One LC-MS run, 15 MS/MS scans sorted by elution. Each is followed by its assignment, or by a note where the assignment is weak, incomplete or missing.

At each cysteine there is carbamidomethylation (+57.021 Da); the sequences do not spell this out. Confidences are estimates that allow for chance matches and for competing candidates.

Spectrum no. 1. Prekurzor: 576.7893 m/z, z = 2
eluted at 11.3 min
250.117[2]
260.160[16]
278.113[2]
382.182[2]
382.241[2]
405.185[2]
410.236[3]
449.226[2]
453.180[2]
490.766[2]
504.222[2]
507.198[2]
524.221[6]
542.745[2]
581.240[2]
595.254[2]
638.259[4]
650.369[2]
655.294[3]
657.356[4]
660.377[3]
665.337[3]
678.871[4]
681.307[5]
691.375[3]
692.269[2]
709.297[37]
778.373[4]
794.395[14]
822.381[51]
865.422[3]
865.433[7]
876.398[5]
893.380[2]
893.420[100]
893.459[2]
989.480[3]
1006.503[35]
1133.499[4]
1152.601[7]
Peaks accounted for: none
Top hit: unknown

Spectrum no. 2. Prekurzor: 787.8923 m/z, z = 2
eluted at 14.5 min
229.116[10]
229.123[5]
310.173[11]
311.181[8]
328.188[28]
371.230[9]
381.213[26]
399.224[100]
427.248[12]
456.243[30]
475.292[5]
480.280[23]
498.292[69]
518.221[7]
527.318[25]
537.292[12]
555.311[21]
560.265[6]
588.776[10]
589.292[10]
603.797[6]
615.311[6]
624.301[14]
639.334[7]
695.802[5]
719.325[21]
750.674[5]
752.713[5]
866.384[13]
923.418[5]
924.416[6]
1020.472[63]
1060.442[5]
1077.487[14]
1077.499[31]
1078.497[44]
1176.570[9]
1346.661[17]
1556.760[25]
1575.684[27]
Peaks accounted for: none
Top hit: none found

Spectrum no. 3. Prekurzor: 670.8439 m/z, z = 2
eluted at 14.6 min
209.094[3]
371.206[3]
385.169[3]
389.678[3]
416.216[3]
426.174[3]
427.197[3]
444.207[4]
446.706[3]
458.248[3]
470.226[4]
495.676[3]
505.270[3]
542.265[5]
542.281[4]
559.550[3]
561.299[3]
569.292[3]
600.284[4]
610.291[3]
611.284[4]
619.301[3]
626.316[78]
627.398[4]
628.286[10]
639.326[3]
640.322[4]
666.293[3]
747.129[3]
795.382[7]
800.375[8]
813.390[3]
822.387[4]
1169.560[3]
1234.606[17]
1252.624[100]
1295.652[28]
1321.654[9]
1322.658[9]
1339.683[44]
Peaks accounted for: none
Top hit: unidentified

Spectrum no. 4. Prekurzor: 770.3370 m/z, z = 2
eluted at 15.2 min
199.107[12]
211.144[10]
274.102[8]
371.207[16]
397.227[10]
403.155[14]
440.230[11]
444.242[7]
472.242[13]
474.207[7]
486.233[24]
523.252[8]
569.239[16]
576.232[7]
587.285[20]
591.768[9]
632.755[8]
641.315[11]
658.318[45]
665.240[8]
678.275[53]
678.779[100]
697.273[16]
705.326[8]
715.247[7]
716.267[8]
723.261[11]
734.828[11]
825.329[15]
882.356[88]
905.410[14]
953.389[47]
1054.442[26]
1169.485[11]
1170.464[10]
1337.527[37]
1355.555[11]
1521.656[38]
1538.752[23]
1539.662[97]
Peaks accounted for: none
Top hit: unidentified

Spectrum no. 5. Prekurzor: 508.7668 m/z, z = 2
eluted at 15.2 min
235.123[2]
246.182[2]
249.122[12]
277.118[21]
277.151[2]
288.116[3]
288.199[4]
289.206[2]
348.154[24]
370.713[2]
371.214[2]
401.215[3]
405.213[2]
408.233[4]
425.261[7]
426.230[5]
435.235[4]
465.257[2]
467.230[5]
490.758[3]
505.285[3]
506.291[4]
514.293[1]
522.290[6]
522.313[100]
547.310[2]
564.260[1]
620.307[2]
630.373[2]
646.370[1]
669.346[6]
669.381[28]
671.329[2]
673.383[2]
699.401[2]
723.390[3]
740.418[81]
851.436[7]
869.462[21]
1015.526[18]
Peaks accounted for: none
Top hit: no reliable match

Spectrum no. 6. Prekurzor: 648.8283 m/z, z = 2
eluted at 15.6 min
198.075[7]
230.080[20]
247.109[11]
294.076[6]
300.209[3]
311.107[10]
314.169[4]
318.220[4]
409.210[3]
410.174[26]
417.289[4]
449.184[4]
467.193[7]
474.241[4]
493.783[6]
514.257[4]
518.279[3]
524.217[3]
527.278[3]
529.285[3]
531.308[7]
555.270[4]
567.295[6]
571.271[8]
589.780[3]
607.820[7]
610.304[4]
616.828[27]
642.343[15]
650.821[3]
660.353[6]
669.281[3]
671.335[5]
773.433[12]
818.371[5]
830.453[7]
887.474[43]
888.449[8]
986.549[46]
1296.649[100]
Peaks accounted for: none
Top hit: no peptide assigned

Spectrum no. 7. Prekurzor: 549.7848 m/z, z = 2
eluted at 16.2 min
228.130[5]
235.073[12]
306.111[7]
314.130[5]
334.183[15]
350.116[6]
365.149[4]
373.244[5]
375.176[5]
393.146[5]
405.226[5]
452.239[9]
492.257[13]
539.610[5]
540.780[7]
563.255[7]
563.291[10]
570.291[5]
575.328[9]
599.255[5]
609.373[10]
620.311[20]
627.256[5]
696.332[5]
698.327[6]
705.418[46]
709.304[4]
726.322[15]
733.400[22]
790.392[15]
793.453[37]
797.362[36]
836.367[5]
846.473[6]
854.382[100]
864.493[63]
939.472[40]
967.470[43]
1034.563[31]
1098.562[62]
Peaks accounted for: none
Top hit: unassigned

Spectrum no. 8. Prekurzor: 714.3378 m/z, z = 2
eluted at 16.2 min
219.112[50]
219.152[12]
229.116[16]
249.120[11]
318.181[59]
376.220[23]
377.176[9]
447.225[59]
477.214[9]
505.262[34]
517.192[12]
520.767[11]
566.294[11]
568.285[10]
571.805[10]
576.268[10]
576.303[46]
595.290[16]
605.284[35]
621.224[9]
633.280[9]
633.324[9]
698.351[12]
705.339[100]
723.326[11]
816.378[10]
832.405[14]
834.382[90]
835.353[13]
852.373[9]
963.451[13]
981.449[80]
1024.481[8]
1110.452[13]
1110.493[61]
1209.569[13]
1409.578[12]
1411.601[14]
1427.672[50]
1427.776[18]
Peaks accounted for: none
Top hit: not identified

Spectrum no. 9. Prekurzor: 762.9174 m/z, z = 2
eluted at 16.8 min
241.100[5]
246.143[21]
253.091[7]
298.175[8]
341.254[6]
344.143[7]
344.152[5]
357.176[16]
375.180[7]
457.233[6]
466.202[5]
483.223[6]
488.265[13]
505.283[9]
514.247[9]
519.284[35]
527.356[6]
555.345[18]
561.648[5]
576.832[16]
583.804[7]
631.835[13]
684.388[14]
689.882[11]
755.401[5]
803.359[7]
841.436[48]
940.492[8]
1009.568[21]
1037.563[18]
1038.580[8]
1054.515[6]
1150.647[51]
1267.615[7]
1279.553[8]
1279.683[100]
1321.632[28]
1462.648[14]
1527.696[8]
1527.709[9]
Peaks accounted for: none
Top hit: none found

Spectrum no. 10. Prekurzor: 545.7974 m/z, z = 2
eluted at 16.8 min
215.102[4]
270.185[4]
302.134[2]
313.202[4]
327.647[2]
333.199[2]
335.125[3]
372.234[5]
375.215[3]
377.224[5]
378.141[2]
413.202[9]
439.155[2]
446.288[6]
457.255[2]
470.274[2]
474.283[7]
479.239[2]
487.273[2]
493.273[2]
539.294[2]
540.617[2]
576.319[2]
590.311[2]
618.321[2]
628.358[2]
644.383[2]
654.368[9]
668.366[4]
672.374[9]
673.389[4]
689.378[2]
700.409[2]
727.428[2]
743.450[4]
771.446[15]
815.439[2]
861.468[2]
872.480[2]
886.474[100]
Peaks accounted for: none
Top hit: no peptide assigned

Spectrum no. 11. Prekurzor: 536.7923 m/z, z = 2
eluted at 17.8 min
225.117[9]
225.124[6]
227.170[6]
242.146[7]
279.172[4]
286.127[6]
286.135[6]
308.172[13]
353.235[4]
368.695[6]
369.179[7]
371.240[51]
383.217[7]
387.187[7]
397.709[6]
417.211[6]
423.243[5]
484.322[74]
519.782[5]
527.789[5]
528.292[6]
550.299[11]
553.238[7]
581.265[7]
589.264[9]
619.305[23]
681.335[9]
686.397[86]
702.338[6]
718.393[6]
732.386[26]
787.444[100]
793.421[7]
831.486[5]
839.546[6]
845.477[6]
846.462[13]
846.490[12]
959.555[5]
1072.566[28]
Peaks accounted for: none
Top hit: unknown

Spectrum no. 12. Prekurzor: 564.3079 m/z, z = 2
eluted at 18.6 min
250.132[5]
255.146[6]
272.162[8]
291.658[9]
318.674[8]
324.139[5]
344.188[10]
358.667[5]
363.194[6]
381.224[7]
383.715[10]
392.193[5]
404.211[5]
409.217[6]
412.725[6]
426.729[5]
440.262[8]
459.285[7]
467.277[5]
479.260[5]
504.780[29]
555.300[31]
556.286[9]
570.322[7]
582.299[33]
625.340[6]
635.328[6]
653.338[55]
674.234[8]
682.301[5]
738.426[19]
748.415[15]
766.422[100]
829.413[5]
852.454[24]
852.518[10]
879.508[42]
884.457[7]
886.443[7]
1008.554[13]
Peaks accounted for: none
Top hit: no peptide assigned

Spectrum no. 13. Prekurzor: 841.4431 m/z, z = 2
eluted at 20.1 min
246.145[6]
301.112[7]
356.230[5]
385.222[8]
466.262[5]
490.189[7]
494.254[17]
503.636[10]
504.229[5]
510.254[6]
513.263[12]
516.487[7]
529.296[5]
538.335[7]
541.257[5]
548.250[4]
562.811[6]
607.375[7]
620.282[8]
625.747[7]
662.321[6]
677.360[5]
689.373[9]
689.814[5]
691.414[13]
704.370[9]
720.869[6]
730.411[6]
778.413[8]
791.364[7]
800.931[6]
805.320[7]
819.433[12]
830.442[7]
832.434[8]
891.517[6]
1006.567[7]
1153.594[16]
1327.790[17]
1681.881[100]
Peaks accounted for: y5 = 607.375 | y8 +ING = 891.517 | y9 +D = 1006.567 | y10 +M[Oxidation] = 1153.594 | y12²⁺ +TV = 677.360 | y13²⁺ +S = 720.869 | b5 = 529.296 | b7 +M[Oxidation]D = 791.364 | precursor-H2O²⁺ = 832.434 | precursor = 1681.881
Top hit: QLSTVM[Oxidation]DINGSLIFK (high)
Modifications: oxidation on M6
Calculated monoisotopic mass: 1680.8757 Da
Protein match: Serine/threonine-protein kinase VPS15 (VPS15, P22219)

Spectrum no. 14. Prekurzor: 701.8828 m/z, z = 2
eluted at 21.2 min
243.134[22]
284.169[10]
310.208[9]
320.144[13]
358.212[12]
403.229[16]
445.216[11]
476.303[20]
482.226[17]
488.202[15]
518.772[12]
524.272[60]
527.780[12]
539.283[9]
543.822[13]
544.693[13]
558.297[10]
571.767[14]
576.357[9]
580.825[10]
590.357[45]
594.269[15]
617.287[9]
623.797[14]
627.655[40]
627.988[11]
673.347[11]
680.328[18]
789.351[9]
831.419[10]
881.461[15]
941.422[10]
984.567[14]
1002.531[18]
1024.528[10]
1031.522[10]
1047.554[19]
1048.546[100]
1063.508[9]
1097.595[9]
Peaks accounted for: none
Top hit: unidentified

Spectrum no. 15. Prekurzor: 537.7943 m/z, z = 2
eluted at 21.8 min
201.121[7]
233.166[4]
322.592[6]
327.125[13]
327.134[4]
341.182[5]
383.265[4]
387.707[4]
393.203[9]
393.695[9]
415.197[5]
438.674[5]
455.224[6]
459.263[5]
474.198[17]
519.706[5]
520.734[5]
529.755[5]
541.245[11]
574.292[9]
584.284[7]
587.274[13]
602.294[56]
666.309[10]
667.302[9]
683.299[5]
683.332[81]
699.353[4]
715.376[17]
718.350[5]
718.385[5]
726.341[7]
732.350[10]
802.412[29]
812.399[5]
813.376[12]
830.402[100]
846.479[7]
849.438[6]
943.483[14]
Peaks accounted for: none
Top hit: unknown

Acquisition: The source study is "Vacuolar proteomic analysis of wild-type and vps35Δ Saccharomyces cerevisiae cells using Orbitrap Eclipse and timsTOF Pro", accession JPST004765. Sample origin: Saccharomyces cerevisiae. Conditions of this sample: strain: BY4741; material: isolated vacuoles; genotype: wild type; time: stationary phase. The digesting enzyme was trypsin.